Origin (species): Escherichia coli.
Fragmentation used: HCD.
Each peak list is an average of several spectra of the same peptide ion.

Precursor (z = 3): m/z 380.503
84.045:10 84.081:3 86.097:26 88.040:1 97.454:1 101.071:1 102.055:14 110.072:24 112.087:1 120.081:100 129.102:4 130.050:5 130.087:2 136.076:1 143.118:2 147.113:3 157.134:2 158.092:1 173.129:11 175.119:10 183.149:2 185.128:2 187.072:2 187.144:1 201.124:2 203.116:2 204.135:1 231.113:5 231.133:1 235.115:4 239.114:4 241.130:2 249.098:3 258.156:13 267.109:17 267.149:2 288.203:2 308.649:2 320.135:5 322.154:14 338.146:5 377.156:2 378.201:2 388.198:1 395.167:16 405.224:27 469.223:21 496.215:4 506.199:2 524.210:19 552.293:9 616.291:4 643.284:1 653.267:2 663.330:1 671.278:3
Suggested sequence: HEAGEFFM(ox)R
Match confidence: secure
PTMs: oxidation on M8
Elemental formula: C50H70N14O15S
Theoretical neutral mass: 1138.4866 Da
Share of listed intensity explained: 80%
Cleavages seen: 7 of 8
Protein's organism: Escherichia coli
Order not shown by the fragments: H1-E2
What each peak is:
84.045 10 imm. E-H2O
84.081 3 n/a
86.097 26 n/a
88.040 1 n/a
97.454 1 n/a
101.071 1 n/a
102.055 14 imm. E
110.072 24 imm. H
112.087 1 imm. R-NH3
120.081 100 imm. F
129.102 4 n/a
130.050 5 n/a
130.087 2 n/a
136.076 1 n/a
143.118 2 n/a
147.113 3 n/a
157.134 2 n/a
158.092 1 y1-NH3+
173.129 11 n/a
175.119 10 y1+
183.149 2 n/a
185.128 2 n/a
187.072 2 int GE
187.144 1 n/a
201.124 2 n/a
203.116 2 y3-CH4SO++
204.135 1 n/a
231.113 5 n/a
231.133 1 n/a
235.115 4 y3++
239.114 4 a2+
241.130 2 n/a
249.098 3 b2-H2O+
258.156 13 y2-CH4SO+
267.109 17 b2+
267.149 2 n/a
288.203 2 n/a
308.649 2 y4++
320.135 5 b3-H2O+
322.154 14 y2+
338.146 5 b3+
377.156 2 b4-H2O+
378.201 2 n/a
388.198 1 n/a
395.167 16 b4+
405.224 27 y3-CH4SO+
469.223 21 y3+
496.215 4 a5+
506.199 2 b5-H2O+
524.210 19 b5+
552.293 9 y4-CH4SO+
616.291 4 y4+
643.284 1 a6+
653.267 2 b6-H2O+
663.330 1 n/a
671.278 3 b6+